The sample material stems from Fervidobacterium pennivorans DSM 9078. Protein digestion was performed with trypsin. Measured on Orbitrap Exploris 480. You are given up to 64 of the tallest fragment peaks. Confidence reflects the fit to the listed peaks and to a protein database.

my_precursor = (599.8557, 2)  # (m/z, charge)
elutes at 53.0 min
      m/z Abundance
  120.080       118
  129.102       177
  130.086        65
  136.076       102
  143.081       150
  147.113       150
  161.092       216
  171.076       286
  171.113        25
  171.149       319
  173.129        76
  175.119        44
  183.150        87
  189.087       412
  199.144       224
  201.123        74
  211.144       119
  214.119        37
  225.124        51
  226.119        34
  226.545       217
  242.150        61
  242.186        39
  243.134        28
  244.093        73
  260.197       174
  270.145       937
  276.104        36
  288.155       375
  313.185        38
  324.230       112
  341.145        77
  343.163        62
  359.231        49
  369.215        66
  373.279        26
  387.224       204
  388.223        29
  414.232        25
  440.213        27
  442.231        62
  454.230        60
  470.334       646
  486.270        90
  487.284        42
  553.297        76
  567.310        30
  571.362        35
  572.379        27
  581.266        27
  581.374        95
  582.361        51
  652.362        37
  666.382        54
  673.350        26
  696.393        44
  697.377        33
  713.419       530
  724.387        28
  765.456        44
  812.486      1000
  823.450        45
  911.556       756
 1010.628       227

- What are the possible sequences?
  - STVVVNEPILK (99%)

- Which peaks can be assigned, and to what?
  812.486 = y(7) | 270.145 = b(3)-18 | 911.556 = y(8) | 470.334 = y(4) | 713.419 = y(6) | 189.087 = b(2) | 288.155 = b(3) | 171.149 = internal VV-28 | 171.076 = b(2)-18 | 1010.628 = y(9) | 199.144 = internal VV | 161.092 = a(2) | 387.224 = b(4) | 129.102 = y(1)-18 | 260.197 = y(2) | 147.113 = y(1) | 211.144 = internal PI | 324.230 = internal PIL | 183.150 = internal PI-28 | 341.145 = internal NEP | 173.129 = internal TV-28 | 201.123 = internal TV | 244.093 = internal NE | 369.215 = b(4)-18 | 130.086 = y(1)-17 | 442.231 = internal VVNE | 343.163 = internal VNE | 454.230 = internal NEPI | 359.231 = a(4) | 696.393 = y(6)-17 | 242.186 = y(2)-18 | 313.185 = internal VVN | 214.119 = internal VN | 440.213 = internal VNEP | 373.279 = y(3)

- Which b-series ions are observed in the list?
  b2, b3 and b4.

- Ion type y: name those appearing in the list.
  y1, y2, y3, y4, y6, y7, y8 and y9.

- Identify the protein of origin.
  NADH:ubiquinone oxidoreductase, NADH-binding (51 kD) subunit (Ferpe_0861, H9UBT2), residues 2 to 12.

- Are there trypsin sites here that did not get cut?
  Zero.